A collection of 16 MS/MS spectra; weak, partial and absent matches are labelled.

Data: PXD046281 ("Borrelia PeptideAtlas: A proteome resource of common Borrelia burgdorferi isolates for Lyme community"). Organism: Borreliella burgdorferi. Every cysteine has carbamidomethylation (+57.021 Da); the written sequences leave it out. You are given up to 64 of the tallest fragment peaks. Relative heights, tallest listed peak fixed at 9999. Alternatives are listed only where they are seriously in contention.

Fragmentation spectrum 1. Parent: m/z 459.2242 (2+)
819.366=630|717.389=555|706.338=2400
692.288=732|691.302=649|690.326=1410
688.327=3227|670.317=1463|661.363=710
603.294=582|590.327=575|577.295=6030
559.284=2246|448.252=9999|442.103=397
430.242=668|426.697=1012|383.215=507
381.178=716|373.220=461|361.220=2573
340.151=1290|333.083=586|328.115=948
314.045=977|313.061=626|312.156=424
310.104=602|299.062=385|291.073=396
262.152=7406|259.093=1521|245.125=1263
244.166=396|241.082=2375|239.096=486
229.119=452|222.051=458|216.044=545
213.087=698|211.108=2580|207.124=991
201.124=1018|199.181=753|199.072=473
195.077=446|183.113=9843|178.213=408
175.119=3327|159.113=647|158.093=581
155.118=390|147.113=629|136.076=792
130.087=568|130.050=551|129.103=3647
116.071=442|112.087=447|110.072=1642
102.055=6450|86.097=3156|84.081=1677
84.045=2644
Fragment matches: 175.12 (y1+ +R) | 262.15 (y2+ +S) | 361.22 (y3+ +V) | 448.25 (y4+ +S) | 577.30 (y5+ +E) | 706.34 (y6+ +E) | 211.11 (b2+ +(-18.01)-EV) | 340.15 (b3+ +E) | 158.09 (y1-NH3+) | 245.13 (y2-NH3+) | 430.24 (y4-H2O+) | 559.28 (y5-H2O+) | 688.33 (y6-H2O+) | 84.05 (a1+) | 183.11 (a2+) | 312.16 (a3+) | 201.12 (VE-CO internal) | 229.12 (VE internal) | 241.08 (EE-H2O internal) | 259.09 (EE internal) | 102.06 (imm(E)) | 112.09 (imm(R-NH3))
Match: (-18.01)-EVEESVSR with an M+1 precursor - 99%

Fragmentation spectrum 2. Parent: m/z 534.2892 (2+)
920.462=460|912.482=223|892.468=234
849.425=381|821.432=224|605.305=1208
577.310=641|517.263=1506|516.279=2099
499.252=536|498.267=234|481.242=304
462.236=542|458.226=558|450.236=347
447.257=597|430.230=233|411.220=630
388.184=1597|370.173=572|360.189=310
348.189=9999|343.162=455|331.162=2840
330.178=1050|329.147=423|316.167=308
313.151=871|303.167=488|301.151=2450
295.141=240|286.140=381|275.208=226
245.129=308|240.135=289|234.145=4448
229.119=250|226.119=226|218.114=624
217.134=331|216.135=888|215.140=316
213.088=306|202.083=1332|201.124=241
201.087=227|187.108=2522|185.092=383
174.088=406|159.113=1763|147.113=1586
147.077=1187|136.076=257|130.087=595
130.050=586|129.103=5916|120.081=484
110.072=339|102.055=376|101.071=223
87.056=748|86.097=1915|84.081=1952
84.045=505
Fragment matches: -
Match: no confident match

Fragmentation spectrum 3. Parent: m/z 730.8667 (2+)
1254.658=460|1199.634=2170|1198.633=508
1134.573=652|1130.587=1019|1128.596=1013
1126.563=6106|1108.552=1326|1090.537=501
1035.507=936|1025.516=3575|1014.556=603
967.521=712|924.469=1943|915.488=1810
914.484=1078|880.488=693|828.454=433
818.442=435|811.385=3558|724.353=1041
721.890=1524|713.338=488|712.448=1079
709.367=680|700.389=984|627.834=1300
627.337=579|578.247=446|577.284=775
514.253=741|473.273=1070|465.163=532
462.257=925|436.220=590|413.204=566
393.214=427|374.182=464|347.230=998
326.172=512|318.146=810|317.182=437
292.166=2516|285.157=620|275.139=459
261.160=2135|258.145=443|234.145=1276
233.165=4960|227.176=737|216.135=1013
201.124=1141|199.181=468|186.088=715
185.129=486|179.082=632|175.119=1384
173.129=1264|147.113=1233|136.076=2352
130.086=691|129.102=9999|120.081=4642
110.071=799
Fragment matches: 147.11 (y1+ +K) | 234.15 (y2+ +S) | 347.23 (y3+ +L) | 462.26 (y4+ +D) | 577.28 (y5+ +D) | 724.35 (y6+ +F) | 811.39 (y7+ +S) | 924.47 (y8+ +L) | 1025.52 (y9+ +T) | 1126.56 (y10+ +T) | 1254.66 (y11+ +K) | 627.83 (y11++) | 129.10 (y1-H2O+) | 130.09 (y1-NH3+) | 216.14 (y2-H2O+) | 1108.55 (y10-H2O+) | 465.16 (SFDD internal) | 120.08 (imm(F)) | 136.08 (imm(Y))
Match: (+42.01)-YKTTLSFDDLSK with an M+1 precursor - 90%

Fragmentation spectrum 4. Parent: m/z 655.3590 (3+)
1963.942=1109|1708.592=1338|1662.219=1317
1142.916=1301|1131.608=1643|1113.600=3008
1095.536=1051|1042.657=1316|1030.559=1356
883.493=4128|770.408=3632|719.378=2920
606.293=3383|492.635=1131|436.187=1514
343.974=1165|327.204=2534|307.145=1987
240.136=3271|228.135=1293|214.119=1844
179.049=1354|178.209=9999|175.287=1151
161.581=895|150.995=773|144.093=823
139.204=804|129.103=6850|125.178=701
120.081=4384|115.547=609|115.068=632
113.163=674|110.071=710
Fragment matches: 179.05 (y1+ +C) | 307.15 (y2+ +K) | 436.19 (y3+ +E) | 606.29 (y5+ +GI) | 719.38 (y6+ +I) | 770.41 (b7+) | 883.49 (b8+ +I) | 1030.56 (b9+ +F) | 1131.61 (b10+ +T) | 1113.60 (b10-H2O+) | 228.14 (IN internal) | 120.08 (imm(F))
Match: KINLADDIFTLIGIEKC with an M+1 precursor - 99%

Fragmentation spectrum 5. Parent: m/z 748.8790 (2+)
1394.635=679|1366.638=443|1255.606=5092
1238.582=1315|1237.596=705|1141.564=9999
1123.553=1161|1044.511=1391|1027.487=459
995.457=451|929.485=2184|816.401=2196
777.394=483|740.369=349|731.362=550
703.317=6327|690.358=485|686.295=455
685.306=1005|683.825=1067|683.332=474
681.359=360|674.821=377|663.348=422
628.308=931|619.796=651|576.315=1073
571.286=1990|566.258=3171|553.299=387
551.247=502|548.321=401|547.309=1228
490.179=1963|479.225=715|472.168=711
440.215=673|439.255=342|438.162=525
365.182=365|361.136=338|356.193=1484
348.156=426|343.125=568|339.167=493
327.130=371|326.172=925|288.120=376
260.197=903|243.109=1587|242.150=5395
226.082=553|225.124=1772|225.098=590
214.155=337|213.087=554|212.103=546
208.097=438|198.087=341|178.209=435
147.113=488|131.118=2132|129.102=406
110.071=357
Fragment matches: -
Match: no confident match

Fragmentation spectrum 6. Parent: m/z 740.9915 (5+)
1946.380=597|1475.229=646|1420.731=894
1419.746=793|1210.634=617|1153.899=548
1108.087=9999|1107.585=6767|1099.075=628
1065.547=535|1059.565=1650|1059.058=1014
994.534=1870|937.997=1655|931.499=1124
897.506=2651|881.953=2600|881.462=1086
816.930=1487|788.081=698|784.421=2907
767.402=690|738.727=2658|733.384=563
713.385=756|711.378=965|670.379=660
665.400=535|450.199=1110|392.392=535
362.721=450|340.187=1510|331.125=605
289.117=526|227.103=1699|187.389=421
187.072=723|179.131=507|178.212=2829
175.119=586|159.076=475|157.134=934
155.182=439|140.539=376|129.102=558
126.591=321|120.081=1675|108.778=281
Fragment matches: -
Match: no confident match

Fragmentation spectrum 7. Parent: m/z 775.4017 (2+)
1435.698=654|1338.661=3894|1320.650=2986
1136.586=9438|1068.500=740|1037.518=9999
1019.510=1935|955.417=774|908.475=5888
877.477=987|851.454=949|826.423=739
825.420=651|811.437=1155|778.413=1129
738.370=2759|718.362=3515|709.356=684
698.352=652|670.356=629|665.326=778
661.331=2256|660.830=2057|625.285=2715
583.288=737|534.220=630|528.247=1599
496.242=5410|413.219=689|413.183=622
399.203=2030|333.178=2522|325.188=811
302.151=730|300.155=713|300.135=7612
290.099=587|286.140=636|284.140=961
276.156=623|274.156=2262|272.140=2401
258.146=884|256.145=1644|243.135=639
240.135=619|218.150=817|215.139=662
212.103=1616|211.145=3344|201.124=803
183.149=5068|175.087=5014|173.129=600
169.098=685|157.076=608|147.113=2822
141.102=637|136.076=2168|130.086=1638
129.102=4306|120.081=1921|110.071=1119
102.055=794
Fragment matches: 147.11 (y1+ +K) | 276.16 (y2+ +E) | 333.18 (y3+ +G) | 496.24 (y4+ +Y) | 625.29 (y5+ +E) | 738.37 (y6+ +L) | 851.45 (y7+ +L) | 908.48 (y8+ +G) | 1037.52 (y9+ +E) | 1136.59 (y10+ +V) | 1338.66 (y11+ +W(+15.99)) | 718.36 (y12++ +P) | 211.15 (b2+ +LP) | 413.22 (b3+ +W(+15.99)) | 698.35 (b6+ +VEG) | 811.44 (b7+ +L) | 129.10 (y1-H2O+) | 130.09 (y1-NH3+) | 258.15 (y2-H2O+) | 1019.51 (y9-H2O+) | 1320.65 (y11-H2O+) | 660.83 (y11-H2O++) | 709.36 (y12-H2O++) | 183.15 (a2+) | 670.36 (a6+) | 215.14 (LE-CO internal) | 243.14 (LE internal) | 272.14 (PW(+15.99)-CO internal) | 274.16 (W(+15.99)V-CO internal) | 286.14 (VEG internal) | 300.14 (PW(+15.99) internal) | 300.16 (EGL internal) | 302.15 (W(+15.99)V internal) | 399.20 (PW(+15.99)V internal) | 528.25 (PW(+15.99)VE internal) | 102.06 (imm(E)) | 136.08 (imm(Y)) | 661.33 (y11-H2O++ 13C)
Match: LPW(+15.99)VEGLLEYGEK with an M+1 precursor - 99%

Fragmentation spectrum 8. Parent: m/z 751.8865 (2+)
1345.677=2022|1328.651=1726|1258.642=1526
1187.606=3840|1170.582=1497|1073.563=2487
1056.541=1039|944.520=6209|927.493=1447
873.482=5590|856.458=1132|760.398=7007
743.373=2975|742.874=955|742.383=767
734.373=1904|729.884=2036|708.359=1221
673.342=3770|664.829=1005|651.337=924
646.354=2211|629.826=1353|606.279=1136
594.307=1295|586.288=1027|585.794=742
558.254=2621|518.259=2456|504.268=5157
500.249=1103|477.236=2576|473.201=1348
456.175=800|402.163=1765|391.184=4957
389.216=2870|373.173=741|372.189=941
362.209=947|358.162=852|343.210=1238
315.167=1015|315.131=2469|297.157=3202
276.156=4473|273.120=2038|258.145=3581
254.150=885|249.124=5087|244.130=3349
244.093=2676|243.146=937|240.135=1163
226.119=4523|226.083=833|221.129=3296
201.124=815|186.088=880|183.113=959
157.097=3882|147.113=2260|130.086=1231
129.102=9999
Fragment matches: 147.11 (y1+ +K) | 389.22 (y3+ +NQ) | 518.26 (y4+ +E) | 646.35 (y5+ +K) | 760.40 (y6+ +N) | 873.48 (y7+ +I) | 944.52 (y8+ +A) | 1073.56 (y9+ +E) | 1187.61 (y10+ +N) | 594.31 (y10++) | 1258.64 (y11+ +A) | 629.83 (y11++) | 1345.68 (y12+ +S) | 673.34 (y12++) | 129.10 (y1-H2O+) | 130.09 (y1-NH3+) | 258.15 (y2-NH3+) | 372.19 (y3-NH3+) | 500.25 (y4-H2O+) | 743.37 (y6-NH3+) | 856.46 (y7-NH3+) | 927.49 (y8-NH3+) | 1056.54 (y9-NH3+) | 1170.58 (y10-NH3+) | 585.79 (y10-NH3++) | 1328.65 (y12-NH3+) | 664.83 (y12-NH3++) | 742.38 (precursor-NH3++) | 186.09 (AN internal) | 226.08 (NE-H2O internal) | 243.15 (NK internal) | 244.09 (NE internal) | 273.12 (SAN internal) | 315.13 (ANE internal) | 402.16 (SANE internal) | 586.29 (y10-NH3++ 13C) | 742.87 (precursor-NH3++ 13C)
Match: (+42.01)-ISANEAINKENQK with an M+2 precursor - 99%

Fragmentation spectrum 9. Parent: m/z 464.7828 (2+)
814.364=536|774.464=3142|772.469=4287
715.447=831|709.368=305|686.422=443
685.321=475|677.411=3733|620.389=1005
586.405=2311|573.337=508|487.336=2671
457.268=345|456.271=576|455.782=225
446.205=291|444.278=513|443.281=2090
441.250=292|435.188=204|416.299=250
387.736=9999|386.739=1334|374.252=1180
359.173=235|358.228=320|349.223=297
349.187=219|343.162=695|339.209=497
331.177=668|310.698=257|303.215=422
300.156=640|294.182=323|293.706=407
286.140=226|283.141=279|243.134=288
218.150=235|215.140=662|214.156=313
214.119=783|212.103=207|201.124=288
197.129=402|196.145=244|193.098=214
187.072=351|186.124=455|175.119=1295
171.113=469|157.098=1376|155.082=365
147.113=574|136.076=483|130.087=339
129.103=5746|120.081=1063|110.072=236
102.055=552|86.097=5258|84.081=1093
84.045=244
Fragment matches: 175.12 (y1+ +R) | 303.22 (y2+ +K) | 374.25 (y3+ +A) | 487.34 (y4+ +L) | 586.41 (y5+ +V) | 293.71 (y5++) | 715.45 (y6+ +E) | 358.23 (y6++) | 772.47 (y7+ +G) | 386.74 (y7++) | 349.22 (y6-H2O++) | 286.14 (GEV internal) | 84.05 (imm(E-H2O)) | 84.08 (imm(K-NH3)) | 86.10 (imm(L/I)) | 102.06 (imm(E))
Match: (+42.01)-LGEVLAKR with an M+1 precursor - 90%

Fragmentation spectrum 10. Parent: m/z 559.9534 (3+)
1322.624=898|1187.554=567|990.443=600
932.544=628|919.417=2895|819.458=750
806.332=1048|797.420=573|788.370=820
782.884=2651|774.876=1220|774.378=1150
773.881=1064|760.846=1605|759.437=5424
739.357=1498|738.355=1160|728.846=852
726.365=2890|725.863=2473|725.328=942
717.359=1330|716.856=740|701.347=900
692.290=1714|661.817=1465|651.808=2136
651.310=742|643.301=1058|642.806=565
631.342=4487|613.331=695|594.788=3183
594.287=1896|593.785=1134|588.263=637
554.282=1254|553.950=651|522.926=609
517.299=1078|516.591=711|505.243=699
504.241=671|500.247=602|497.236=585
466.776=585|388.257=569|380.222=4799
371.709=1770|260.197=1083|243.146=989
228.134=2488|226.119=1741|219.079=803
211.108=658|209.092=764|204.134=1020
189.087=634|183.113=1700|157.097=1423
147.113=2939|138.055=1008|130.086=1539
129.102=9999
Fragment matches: -
Match: none found

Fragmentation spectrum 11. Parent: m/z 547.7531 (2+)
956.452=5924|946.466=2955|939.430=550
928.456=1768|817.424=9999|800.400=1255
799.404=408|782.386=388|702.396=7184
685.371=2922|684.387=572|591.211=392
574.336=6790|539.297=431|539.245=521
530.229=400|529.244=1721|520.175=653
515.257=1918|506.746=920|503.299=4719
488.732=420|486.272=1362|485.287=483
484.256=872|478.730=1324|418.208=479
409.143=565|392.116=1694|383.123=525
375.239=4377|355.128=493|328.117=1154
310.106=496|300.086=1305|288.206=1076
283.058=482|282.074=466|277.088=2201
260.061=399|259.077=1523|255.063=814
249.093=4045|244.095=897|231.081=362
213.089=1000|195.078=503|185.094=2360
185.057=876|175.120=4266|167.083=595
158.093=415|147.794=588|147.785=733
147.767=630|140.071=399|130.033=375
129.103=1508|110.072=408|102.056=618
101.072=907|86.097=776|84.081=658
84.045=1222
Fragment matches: 175.12 (y1+ +R) | 288.21 (y2+ +L) | 375.24 (y3+ +S) | 503.30 (y4+ +Q) | 574.34 (y5+ +A) | 702.40 (y6+ +Q) | 817.42 (y7+ +D) | 946.47 (y8+ +E) | 277.09 (b2+ +M(+15.99)E) | 392.12 (b3+ +D) | 520.18 (b4+ +Q) | 591.21 (b5+ +A) | 158.09 (y1-NH3+) | 485.29 (y4-H2O+) | 486.27 (y4-NH3+) | 684.39 (y6-H2O+) | 685.37 (y6-NH3+) | 800.40 (y7-NH3+) | 928.46 (y8-H2O+) | 213.09 (b2-CH4SO+) | 259.08 (b2-H2O+) | 328.12 (b3-CH4SO+) | 249.09 (a2+) | 515.26 (precursor-CH4SO++) | 244.10 (DQ internal) | 84.05 (imm(E-H2O)) | 86.10 (imm(L/I)) | 101.07 (imm(Q)) | 102.06 (imm(E))
Match: M(+15.99)EDQAQSLR with an M+1 precursor - 99%

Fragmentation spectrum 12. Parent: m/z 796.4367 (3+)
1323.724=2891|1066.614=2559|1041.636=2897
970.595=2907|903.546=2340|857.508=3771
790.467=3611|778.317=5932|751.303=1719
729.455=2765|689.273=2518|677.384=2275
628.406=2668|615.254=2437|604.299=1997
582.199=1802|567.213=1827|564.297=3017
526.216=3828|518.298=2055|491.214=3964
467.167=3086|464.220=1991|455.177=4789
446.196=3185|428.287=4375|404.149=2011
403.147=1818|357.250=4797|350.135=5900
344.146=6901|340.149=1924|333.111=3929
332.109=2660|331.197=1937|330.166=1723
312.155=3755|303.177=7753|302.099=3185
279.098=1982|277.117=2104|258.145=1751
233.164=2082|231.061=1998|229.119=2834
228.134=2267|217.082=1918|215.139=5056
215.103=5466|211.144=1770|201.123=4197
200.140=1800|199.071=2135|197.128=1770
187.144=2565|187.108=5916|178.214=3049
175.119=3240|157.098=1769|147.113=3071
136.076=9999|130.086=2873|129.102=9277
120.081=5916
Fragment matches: 147.11 (y1+ +K) | 357.25 (y3+ +PI) | 428.29 (y4+ +A) | 628.41 (y6+ +SI) | 729.46 (y7+ +T) | 857.51 (y8+ +Q) | 970.60 (y9+ +L) | 1041.64 (y10+ +A) | 215.10 (b2+ +DV) | 344.15 (b3+ +E) | 491.21 (b4+ +F) | 604.30 (b5+ +I) | 129.10 (y1-H2O+) | 130.09 (y1-NH3+) | 187.11 (a2+) | 312.16 (TDL-H2O internal) | 330.17 (TDL internal) | 120.08 (imm(F))
Match: DVEFIVANTDLQALQTSIAPIK with an M+1 precursor - 90%

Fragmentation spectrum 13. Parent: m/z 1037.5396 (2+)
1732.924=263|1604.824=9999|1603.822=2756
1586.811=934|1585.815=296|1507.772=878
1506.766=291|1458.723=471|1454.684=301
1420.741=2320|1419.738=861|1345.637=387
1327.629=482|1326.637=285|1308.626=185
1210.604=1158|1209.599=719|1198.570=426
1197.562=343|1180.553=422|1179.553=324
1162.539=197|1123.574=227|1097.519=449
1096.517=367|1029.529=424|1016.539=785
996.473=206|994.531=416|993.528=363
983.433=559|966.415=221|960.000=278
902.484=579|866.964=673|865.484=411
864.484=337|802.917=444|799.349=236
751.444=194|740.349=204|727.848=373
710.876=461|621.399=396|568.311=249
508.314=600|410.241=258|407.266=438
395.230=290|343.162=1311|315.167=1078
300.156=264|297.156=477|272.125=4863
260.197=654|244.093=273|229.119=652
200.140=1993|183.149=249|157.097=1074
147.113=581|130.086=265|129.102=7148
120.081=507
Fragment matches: 147.11 (y1+ +K) | 260.20 (y2+ +I) | 407.27 (y3+ +F) | 508.31 (y4+ +T) | 621.40 (y5+ +L) | 865.48 (y7+ +N(+0.98)E) | 994.53 (y8+ +E) | 1123.57 (y9+ +E) | 1210.60 (y10+ +S) | 1420.74 (y12+ +PI) | 710.88 (y12++) | 1507.77 (y13+ +S) | 1604.82 (y14+ +P) | 802.92 (y14++) | 1732.92 (y15+ +K) | 866.96 (y15++) | 902.48 (y16++ +A) | 960.00 (y17++ +D) | 864.48 (b8+) | 1209.60 (b11+ +SEE) | 129.10 (y1-H2O+) | 130.09 (y1-NH3+) | 1586.81 (y14-H2O+) | 200.14 (AK internal) | 315.17 (DAK internal) | 395.23 (PSPI internal) | 410.24 (KPSP internal) | 120.08 (imm(F))
Match: (+42.01)-LDAKPSPISEEN(+0.98)ELTFIK - 90%

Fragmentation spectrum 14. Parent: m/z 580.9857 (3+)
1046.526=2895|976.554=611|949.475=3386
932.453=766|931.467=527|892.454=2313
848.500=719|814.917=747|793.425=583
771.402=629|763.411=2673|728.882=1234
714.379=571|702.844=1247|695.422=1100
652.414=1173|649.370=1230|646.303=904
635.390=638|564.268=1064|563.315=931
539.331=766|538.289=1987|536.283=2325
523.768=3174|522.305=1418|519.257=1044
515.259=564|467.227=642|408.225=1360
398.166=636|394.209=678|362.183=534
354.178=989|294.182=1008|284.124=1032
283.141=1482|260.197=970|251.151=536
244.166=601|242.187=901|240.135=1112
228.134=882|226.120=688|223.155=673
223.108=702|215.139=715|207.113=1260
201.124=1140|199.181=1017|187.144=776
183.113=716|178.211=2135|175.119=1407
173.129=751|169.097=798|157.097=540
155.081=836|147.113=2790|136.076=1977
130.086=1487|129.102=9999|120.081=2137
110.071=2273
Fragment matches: 147.11 (y1+ +K) | 294.18 (y2+ +F) | 408.23 (y3+ +N) | 536.28 (y4+ +Q) | 649.37 (y5+ +I) | 763.41 (y6+ +N) | 892.45 (y7+ +E) | 949.48 (y8+ +G) | 1046.53 (y9+ +P) | 523.77 (y9++) | 728.88 (y13++) | 848.50 (b8+) | 129.10 (y1-H2O+) | 130.09 (y1-NH3+) | 519.26 (y4-NH3+) | 931.47 (y8-H2O+) | 932.45 (y8-NH3+) | 515.26 (y9-NH3++) | 283.14 (PAN internal) | 284.12 (PGE internal) | 398.17 (NPGE internal) | 120.08 (imm(F))
Match: (+42.01)-LKKPANPGENIQNFK with an M+1 precursor - 95%

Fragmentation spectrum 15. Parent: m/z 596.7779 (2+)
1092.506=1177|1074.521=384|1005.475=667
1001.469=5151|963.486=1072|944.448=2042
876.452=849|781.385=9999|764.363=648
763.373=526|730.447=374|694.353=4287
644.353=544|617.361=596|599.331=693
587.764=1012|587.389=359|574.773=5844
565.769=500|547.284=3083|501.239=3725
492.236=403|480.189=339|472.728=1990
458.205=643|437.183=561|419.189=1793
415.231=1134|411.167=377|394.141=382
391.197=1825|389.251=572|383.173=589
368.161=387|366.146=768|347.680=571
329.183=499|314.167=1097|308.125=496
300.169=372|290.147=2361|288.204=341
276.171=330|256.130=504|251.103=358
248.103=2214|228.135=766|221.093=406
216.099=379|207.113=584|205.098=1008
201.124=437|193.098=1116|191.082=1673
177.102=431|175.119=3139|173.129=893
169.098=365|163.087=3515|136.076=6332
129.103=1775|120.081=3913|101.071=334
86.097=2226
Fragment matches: 175.12 (y1+ +R) | 290.15 (y2+ +D) | 419.19 (y3+ +E) | 547.28 (y4+ +K) | 694.35 (y5+ +F) | 347.68 (y5++) | 781.39 (y6+ +S) | 391.20 (y6++) | 944.45 (y7+ +Y) | 472.73 (y7++) | 1001.47 (y8+ +G) | 501.24 (y8++) | 763.37 (y6-H2O+) | 764.36 (y6-NH3+) | 492.24 (y8-H2O++) | 193.10 (GY-CO internal) | 221.09 (GY internal) | 251.10 (YS internal) | 276.17 (FK internal) | 308.13 (GYS internal) | 120.08 (imm(F)) | 136.08 (imm(Y))
Match: (+42.01)-FGYSFKEDR with an M+2 precursor - 90%

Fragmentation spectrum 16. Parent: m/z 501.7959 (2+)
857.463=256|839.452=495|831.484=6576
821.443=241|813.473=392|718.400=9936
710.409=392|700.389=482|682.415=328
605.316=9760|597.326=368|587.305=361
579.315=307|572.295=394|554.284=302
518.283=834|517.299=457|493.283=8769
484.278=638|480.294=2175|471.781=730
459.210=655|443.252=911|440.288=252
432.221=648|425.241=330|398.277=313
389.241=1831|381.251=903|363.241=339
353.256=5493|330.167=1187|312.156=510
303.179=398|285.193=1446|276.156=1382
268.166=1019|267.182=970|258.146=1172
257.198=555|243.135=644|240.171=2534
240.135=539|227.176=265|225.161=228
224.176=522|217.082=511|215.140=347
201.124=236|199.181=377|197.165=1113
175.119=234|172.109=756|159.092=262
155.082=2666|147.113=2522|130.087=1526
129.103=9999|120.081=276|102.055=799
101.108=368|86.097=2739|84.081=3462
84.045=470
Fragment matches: -
Match: unknown